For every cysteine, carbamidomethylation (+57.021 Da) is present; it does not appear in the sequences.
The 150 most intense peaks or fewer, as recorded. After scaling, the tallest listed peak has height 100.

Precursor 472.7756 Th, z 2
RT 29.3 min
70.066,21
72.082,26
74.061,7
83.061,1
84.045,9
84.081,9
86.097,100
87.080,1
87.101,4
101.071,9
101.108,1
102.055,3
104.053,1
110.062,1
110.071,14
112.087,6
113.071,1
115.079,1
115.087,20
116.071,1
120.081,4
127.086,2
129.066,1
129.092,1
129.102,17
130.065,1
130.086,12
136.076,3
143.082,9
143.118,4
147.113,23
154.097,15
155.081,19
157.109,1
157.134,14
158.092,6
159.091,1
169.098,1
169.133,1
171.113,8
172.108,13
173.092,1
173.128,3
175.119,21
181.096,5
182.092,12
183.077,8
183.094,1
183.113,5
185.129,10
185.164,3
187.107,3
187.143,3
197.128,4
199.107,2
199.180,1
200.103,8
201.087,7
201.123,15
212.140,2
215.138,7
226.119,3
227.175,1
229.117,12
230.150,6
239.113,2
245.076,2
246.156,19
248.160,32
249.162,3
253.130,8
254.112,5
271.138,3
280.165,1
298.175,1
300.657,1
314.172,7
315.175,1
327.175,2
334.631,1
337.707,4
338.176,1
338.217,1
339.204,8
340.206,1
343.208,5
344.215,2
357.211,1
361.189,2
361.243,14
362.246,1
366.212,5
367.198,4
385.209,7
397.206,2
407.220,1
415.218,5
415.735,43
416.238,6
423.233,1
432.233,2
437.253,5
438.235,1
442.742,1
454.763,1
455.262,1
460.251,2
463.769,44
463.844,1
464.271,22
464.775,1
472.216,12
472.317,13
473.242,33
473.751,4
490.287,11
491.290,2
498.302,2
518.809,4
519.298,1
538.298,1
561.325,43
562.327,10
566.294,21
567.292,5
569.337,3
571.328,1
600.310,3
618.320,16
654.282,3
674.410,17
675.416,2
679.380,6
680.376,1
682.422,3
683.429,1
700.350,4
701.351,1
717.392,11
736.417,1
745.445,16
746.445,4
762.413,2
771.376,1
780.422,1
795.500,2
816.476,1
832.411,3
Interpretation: QAALAEITK
How sure: almost certain, 99%
Chemical formula: C41H73N11O14; Calculated mass: 943.5338 Da; Matched intensity: 58%; Bond coverage: 8 of 8; Protein's organism: Frankia alni; Observed mass: 943.537 Da
Fragment ions:
86.097,immonium L/I
463.769,parent-H2O(2+)
561.325,y5
248.160,y2
147.113,y1
464.271,parent-H2O(2+) M+1
566.294,b6-H2O
115.087,int AA-CO
129.102,y1-H2O
674.410,y6
745.445,y7
361.243,y3
157.134,int AL-CO
172.108,a2
182.092,b2-H2O
130.086,y1-NH3
490.287,y4
562.327,y5 M+1
185.129,int AL
84.045,immonium E-H2O
84.081,immonium K-NH3
143.082,int AA
101.071,a1
200.103,b2
253.130,b3-H2O
183.077,b2-NH3
314.172,int LAE
74.061,immonium T
201.087,int AE
215.138,int IT
385.209,int ALAE
679.380,b7-H2O
230.150,y2-H2O
567.292,b6-H2O M+1
437.253,b5-H2O
415.218,int AEIT
366.212,b4-H2O
254.112,b3-NH3
746.445,y7 M+1
367.198,b4-NH3
337.707,y6(2+)
87.101,immonium L/I M+1
197.128,int IT-H2O
187.143,int IT-CO
271.138,b3
102.055,immonium E
249.162,y2 M+1
675.416,y6 M+1
491.290,y4 M+1
816.476,y8
455.262,b5
101.108,immonium K
173.092,int AE-CO
362.246,y3 M+1
464.775,parent-H2O(2+) M+2
438.235,b5-NH3
183.094,b2-H2O M+1
315.175,int LAE M+1
780.422,b8-H2O

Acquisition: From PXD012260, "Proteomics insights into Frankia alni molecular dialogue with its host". The origin of the sample is Frankia alni ACN14a. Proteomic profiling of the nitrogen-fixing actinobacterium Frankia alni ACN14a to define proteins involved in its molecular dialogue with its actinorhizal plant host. Recorded for this sample: strain: ACN14a. Protein digestion was performed with trypsin. Which instrument? Q Exactive.